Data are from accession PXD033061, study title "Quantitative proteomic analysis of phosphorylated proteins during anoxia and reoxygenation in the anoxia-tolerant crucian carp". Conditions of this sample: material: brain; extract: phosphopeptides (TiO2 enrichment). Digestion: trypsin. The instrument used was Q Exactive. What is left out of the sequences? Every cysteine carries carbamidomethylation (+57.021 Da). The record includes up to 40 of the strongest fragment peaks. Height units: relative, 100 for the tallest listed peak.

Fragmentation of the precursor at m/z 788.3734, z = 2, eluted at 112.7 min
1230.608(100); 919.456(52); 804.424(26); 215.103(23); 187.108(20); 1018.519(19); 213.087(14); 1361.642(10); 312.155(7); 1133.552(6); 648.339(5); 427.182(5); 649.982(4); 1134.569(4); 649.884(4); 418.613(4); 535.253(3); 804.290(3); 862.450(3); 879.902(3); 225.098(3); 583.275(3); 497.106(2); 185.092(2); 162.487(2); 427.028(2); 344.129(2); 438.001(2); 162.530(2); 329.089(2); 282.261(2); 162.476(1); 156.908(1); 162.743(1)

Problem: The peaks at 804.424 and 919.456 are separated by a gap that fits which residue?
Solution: Measured gap 115.032 versus residue mass 115.027: a match to asparagine (N) with deamidation.

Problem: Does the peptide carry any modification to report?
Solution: The answer is yes: deamidation on N7.

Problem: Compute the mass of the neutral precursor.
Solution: It is 1574.732 Da, since (m/z − 1.00728) × 2 gives that value.

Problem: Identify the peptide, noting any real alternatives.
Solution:
1. DVMPDVN[Deamidated]GVLEQMK - secure

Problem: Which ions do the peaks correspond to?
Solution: 185.09 = internal PD-CO, 187.11 = a2, 213.09 = internal PD, 215.10 = b2, 312.16 = internal PDV, 344.13 = internal MPD, 427.18 = internal PDVN[Deamidated], 535.25 = y4, 583.28 = internal PDVN[Deamidated]GV, 648.34 = y5, 804.42 = y7, 919.46 = y8, 1018.52 = y9, 1133.55 = y10, 1230.61 = y11, 1361.64 = y12

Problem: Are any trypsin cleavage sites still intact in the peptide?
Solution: No missed sites.

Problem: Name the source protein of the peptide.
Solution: Glucose-6-phosphate isomerase (LOC113067210, A0A6P6MG14, Carassius auratus), residues 116 to 129.

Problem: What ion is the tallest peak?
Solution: The ion y11 accounts for m/z 1230.608: the last 11 residues (PDVNGVLEQMK), charge 1+.